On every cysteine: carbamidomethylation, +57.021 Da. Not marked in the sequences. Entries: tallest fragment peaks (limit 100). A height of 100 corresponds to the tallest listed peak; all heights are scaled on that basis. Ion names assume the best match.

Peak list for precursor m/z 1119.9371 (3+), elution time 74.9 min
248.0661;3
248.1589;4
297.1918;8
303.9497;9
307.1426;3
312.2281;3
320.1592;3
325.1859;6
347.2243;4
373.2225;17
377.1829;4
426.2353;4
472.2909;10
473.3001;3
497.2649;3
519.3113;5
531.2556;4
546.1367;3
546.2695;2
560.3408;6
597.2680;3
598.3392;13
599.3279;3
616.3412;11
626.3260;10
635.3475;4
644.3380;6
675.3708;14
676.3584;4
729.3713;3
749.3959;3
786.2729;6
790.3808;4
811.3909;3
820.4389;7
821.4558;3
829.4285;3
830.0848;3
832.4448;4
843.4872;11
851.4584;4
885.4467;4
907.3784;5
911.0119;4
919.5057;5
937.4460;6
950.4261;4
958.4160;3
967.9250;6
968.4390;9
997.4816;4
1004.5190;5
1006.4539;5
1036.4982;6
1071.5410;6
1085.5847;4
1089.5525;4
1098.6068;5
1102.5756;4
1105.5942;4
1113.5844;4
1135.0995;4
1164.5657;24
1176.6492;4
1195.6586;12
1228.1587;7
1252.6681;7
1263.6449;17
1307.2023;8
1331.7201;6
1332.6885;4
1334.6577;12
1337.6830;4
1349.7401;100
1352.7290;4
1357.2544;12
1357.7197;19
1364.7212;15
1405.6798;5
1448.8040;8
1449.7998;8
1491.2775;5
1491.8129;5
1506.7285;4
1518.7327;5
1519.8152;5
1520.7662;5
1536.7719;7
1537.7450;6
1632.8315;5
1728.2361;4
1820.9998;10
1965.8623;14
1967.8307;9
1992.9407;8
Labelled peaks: 248.1589 (y2 +TK), 347.2243 (y3 +V), 519.3113 (y5 +TA), 843.4872 (y8 +PQV), 1098.6068 (y11 +PGT), 1195.6586 (y12 +P), 598.3392 (y12++), 1252.6681 (y13 +G), 1349.7401 (y14 +P), 675.3708 (y14++), 1448.8040 (y15 +V), 1820.9998 (y18 +PFK), 911.0119 (y18++), 1085.5847 (y21++ +AN[+0.9840]Y), 1135.0995 (y22++ +V), 1228.1587 (y24++ +SV), 1307.2023 (y26++ +SA), 1357.7197 (y27++ +T), 1491.2775 (y30++ +PGI), 1519.8152 (y31++ +G), 320.1592 (b3 +YGV), 377.1829 (b4 +G), 531.2556 (b6 +PG), 644.3380 (b7 +I), 1089.5525 (b12), 1537.7450 (b16), 1331.7201 (y14-H2O), 626.3260 (b7-H2O), 885.4467 (b10-H2O), 1071.5410 (b12-H2O), 616.3412 (a7), 325.1859 (internal PQV), 373.2225 (internal PFK), 426.2353 (internal TPQV), 472.2909 (internal PFKV), 1449.7998 (y15 M+1)
Sequences that fit:
- YGVGPGITSASVVAN[+0.9840]YPFKVPGPPGTPQVTAVTK: 0.85
Precursor error: +7.1 ppm
Bonds covered: 18 of 33
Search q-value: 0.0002
Source protein: Titin (Ttn, A2ASS6)

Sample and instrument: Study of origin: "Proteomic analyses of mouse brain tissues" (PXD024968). Species sampled: Mus musculus. Proteins were subjected to digestion with trypsin. Acquired on Q Exactive HF with HCD.